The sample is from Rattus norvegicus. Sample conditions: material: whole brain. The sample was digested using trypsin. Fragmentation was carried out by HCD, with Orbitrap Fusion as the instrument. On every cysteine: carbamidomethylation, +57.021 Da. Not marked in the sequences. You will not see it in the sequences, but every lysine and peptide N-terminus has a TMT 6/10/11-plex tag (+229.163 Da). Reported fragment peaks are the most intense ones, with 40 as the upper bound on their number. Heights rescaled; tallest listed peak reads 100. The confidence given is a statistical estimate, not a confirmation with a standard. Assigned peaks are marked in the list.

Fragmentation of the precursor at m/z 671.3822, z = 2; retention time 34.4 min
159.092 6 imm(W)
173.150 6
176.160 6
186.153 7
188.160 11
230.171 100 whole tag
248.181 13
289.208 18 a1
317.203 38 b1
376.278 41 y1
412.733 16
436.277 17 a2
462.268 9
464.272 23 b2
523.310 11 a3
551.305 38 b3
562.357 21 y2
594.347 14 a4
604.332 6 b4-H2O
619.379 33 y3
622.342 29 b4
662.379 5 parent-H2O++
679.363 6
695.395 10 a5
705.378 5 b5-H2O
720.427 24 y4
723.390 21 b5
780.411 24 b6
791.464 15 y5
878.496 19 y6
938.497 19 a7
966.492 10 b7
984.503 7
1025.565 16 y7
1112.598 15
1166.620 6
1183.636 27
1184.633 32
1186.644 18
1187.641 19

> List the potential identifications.
#1 SFSATGWK (99%)

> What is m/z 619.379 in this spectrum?
That's y3 at m/z 619.379, in other words the last 3 residues (GWK), charge 1+.

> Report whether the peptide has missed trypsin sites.
Missed cleavages: none.